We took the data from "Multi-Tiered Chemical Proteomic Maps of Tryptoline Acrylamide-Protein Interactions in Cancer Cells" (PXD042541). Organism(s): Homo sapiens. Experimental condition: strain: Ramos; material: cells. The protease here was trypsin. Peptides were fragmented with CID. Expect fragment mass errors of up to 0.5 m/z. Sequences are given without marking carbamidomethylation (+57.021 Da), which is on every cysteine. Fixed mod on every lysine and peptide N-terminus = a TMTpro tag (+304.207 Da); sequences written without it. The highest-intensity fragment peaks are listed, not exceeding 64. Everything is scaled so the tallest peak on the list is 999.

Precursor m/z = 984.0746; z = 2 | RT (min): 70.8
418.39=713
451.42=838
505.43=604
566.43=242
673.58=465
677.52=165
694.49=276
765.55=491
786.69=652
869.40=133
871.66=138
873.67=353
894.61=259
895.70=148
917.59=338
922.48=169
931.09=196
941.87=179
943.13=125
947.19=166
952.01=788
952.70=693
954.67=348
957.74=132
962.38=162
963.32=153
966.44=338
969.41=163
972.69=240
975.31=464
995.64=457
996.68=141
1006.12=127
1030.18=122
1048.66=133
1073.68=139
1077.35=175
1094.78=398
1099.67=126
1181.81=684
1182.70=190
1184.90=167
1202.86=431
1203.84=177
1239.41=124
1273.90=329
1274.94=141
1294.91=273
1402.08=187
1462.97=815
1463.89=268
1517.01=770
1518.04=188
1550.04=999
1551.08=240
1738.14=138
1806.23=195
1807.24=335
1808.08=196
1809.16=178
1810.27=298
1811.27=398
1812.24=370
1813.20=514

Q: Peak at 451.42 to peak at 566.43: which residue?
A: The gap comes to 115.01. The residue that fits is aspartate (D), residue mass 115.03.

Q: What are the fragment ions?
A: 451.42 (y1 +K), 566.43 (y2 +D), 694.49 (y3 +Q), 765.55 (y4 +A), 894.61 (y5 +E), 995.64 (y6 +T), 1094.78 (y7 +V), 1181.81 (y8 +S), 1294.91 (y9 +L), 1462.97 (y11 +PA), 1550.04 (y12 +S), 418.39 (b1 +I), 505.43 (b2 +S), 673.58 (b4 +PA), 786.69 (b5 +L), 873.67 (b6 +S), 972.69 (b7 +V), 1073.68 (b8 +T), 1202.86 (b9 +E), 1273.90 (b10 +A), 1402.08 (b11 +Q), 1517.01 (b12 +D), 677.52 (y3-NH3), 1184.90 (b9-H2O), 975.31 (prec-H2O 2+), 895.70 (y5 iso1), 996.68 (y6 iso1), 1182.70 (y8 iso1), 1203.84 (b9 iso1), 1274.94 (b10 iso1), 1463.89 (y11 iso1), 1518.04 (b12 iso1), 1551.08 (y12 iso1)

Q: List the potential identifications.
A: ISPALSVTEAQDK [very high, 99%]

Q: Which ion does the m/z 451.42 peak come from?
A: The signal at m/z 451.42 corresponds to y1, namely the last residue (K), charge 1+.

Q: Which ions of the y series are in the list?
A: y1, y2, y3, y4, y5, y6, y7, y8, y9, y11 and y12.